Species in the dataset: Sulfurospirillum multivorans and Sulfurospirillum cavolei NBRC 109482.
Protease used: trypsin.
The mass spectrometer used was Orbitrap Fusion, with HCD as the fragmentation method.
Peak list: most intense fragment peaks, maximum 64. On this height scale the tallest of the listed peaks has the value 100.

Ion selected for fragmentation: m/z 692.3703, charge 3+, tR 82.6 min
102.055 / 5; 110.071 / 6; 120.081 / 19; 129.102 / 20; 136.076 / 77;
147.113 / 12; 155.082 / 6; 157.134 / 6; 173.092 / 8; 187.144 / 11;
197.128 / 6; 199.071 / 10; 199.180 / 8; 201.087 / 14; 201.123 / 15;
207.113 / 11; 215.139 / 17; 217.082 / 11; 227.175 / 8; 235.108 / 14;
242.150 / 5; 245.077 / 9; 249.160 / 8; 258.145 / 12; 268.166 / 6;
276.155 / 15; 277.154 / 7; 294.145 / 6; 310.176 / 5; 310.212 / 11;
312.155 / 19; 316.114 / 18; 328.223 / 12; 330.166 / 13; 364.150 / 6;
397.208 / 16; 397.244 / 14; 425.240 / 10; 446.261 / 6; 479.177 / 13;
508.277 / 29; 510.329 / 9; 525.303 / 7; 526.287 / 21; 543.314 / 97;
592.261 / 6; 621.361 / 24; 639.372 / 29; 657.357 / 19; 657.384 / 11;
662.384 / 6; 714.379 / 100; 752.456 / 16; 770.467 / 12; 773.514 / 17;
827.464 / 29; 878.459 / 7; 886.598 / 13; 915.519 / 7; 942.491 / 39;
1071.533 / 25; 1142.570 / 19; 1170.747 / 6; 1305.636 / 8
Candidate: ESIITLLYAEDIGNPGIEK (secure, 99%)
Calculated monoisotopic mass: 2074.0834 Da | Precursor mass error: +2.7 ppm | Explained intensity: 83% | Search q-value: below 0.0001 | Source protein: Transcription antitermination protein NusB (nusB, A0AA86DYV1) | Measured neutral mass: 2074.089 Da | Residues whose order the peaks leave open: E1-S2, I4-L6, G16-I17
Fragment annotation: 714.379 = y(7)+ | 543.314 = y(5)+ | 136.076 = Imm-Y | 942.491 = y(9)+ | 827.464 = y(8)+ | 639.372 = b(6)-H2O+ | 1071.533 = y(10)+ | 526.287 = b(5)-H2O+ | 129.102 = y(1)-H2O+ | 312.155 = b(3)-H2O+ | 657.357 = y(6)+ | 1142.570 = y(11)+ | 316.114 = int AED | 215.139 = int IT | 752.456 = b(7)-H2O+ | 397.208 = int PGIE | 201.123 = int SI | 276.155 = y(2)+ | 235.108 = int YA | 201.087 = int AE | 479.177 = int YAED | 330.166 = b(3)+ | 328.223 = int IIT | 770.467 = b(7)+ | 147.113 = y(1)+ | 258.145 = y(2)-H2O+ | 207.113 = int YA-CO | 657.384 = b(6)+ | 187.144 = int IT-CO | 217.082 = b(2)+ | 310.212 = int IIT-H2O | 425.240 = b(4)-H2O+ | 199.071 = b(2)-H2O+ | 245.077 = int ED | 249.160 = int LY-CO | 199.180 = int II-CO | 227.175 = int II | 1305.636 = y(12)+ | 173.092 = int AE-CO | 525.303 = y(5)-H2O+ | 915.519 = b(8)-H2O+ | 277.154 = int LY | 197.128 = int IT-H2O | 268.166 = int PGI | 446.261 = y(4)+ | 155.082 = int PG | 364.150 = int YAE | 102.055 = a(1)+